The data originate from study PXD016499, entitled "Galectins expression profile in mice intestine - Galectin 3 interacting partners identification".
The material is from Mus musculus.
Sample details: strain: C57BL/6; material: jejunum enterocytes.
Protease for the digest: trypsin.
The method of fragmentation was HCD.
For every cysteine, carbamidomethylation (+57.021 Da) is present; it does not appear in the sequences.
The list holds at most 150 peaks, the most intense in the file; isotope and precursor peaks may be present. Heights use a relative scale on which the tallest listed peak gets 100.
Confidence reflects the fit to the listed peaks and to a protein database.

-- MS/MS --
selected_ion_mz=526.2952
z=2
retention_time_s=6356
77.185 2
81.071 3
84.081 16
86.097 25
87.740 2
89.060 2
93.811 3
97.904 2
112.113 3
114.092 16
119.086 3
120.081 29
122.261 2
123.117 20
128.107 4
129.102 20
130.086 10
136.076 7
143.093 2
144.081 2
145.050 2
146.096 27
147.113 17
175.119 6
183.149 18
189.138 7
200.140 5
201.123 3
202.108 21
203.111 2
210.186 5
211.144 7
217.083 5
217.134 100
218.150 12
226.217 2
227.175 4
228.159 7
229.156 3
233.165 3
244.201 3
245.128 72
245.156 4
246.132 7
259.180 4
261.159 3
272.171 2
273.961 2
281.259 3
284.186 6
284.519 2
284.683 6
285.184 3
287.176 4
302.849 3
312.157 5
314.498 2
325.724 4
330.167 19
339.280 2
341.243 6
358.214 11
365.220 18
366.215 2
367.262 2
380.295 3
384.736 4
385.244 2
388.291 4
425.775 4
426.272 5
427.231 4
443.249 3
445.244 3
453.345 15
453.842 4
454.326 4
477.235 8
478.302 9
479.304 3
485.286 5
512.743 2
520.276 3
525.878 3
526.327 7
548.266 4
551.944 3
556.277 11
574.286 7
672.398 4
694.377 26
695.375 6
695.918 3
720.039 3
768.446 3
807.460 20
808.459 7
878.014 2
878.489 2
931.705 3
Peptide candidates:
1. (+26.02)-FAISELFAK (90%)
PTMs: an acetaldehyde adduct on the N-terminus; Calculated monoisotopic mass: 1050.5750 Da; Error: +0.8 ppm; Bond coverage: 7 of 8; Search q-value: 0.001; From protein: Nucleolin (Ncl, P09405); Location: 327-335; Organism: Mus musculus
Peak assignments: 84.081 is imm(K-NH3), 86.097 is imm(L/I), 120.081 is imm(F), 129.102 is y1-H2O, 130.086 is y1-NH3, 146.096 is a1, 147.113 is y1, 200.140 is y2-H2O, 201.123 is y2-NH3, 217.083 is internal SE, 217.134 is a2, 218.150 is y2, 233.165 is internal LF-CO, 245.128 is b2, 246.132 is b2 M+1, 261.159 is internal LF, 312.157 is internal ISE-H2O, 330.167 is internal ISE, 358.214 is b3, 365.220 is y3, 427.231 is b4-H2O, 443.249 is internal ISEL, 445.244 is b4, 477.235 is internal SELF, 478.302 is y4, 479.304 is y4 M+1, 556.277 is b5-H2O, 574.286 is b5, 694.377 is y6, 695.375 is y6 M+1, 807.460 is y7, 808.459 is y7 M+1